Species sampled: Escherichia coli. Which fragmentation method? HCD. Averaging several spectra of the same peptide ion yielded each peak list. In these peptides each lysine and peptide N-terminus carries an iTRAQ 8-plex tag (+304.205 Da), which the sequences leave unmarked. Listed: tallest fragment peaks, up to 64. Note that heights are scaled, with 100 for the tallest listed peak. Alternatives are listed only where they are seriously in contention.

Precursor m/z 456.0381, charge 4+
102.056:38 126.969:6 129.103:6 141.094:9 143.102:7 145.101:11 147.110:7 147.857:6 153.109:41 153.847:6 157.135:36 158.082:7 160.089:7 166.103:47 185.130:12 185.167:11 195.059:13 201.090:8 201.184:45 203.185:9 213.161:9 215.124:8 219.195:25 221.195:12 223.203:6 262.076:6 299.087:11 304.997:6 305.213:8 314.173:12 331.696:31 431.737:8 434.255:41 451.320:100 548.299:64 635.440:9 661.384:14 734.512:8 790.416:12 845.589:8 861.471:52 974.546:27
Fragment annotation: 451.32 = y(1); 635.44 = y(3); 734.51 = y(4); 434.26 = b(1); 548.30 = b(2); 661.38 = b(3); 790.42 = b(4); 861.47 = b(5); 974.55 = b(6); 157.14 = internal-AL-CO; 185.13 = internal-AL; 185.17 = internal-LV-CO; 201.09 = internal-EA; 213.16 = internal-LV; 314.17 = internal-LEA; 102.06 = imm E; 305.21 = tag ion
Possible identities:
1) ENLEALLVALK - very strong
Modifications: only the fixed ones; Theoretical neutral mass: 1820.1233 Da; Matched intensity: 57%; Cleavages seen: 9 of 10; Species: Escherichia coli